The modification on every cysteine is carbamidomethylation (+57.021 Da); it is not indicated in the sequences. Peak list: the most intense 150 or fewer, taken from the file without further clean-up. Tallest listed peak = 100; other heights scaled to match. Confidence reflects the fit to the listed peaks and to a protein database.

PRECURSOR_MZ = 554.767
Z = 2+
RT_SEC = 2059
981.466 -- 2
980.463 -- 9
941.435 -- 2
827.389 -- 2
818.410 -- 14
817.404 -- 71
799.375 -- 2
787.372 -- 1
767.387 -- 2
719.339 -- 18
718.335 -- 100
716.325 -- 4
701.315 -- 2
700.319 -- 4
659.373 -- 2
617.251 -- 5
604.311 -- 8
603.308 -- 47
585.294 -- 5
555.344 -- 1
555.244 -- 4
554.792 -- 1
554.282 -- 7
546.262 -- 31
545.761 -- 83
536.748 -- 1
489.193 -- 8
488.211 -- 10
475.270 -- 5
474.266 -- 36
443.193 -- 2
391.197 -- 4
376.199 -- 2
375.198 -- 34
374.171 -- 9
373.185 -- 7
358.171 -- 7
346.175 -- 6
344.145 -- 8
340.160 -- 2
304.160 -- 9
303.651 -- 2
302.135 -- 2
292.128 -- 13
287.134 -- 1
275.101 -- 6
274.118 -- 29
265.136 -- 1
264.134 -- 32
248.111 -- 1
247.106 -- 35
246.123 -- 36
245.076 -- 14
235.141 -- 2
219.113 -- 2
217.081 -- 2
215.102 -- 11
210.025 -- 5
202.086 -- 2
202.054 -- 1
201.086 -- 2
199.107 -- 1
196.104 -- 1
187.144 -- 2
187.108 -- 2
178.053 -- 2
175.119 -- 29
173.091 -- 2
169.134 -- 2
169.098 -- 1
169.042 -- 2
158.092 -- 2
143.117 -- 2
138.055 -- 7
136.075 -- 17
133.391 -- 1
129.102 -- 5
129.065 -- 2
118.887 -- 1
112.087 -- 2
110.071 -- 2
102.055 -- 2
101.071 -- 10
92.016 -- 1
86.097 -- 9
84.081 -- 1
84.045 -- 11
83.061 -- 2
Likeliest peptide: QYVDEVAER 0.99
Modified residues: none; Monoisotopic mass: 1107.5197 Da; Matched intensity: 81%; Bonds covered: 8 of 8; Source protein: Starvation-inducible DNA protecting protein (RAM_45510, A0A9R0P7B7)
Assigned peaks: [(175.119, "y1"), (304.160, "y2"), (375.198, "y3"), (474.266, "y4"), (603.308, "y5"), (718.335, "y6"), (817.404, "y7"), (980.463, "y8"), (292.128, "b2"), (391.197, "b3"), (158.092, "y1-NH3"), (287.134, "y2-NH3"), (358.171, "y3-NH3"), (585.294, "y5-H2O"), (700.319, "y6-H2O"), (274.118, "b2-H2O"), (275.101, "b2-NH3"), (373.185, "b3-H2O"), (374.171, "b3-NH3"), (488.211, "b4-H2O"), (489.193, "b4-NH3"), (617.251, "b5-H2O"), (716.325, "b6-H2O"), (101.071, "a1"), (264.134, "a2"), (545.761, "precursor-H2O^2"), (173.091, "internal AE-CO"), (187.108, "internal VD-CO"), (201.086, "internal AE"), (215.102, "internal VD"), (217.081, "internal DE-CO"), (245.076, "internal DE"), (344.145, "internal VDE"), (84.045, "imm(E-H2O)"), (102.055, "imm(E)"), (112.087, "imm(R-NH3)"), (136.075, "imm(Y)"), (265.136, "a2 M+1"), (376.199, "y3 M+1"), (475.270, "y4 M+1"), (546.262, "precursor-H2O^2 M+1"), (604.311, "y5 M+1"), (719.339, "y6 M+1"), (818.410, "y7 M+1"), (981.466, "y8 M+1")]

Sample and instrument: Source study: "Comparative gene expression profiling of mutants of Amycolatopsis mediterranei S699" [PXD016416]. The biological material was derived from Amycolatopsis mediterranei S699. Conditions of this sample: material: cells. enzyme=trypsin. Data were collected on Q Exactive.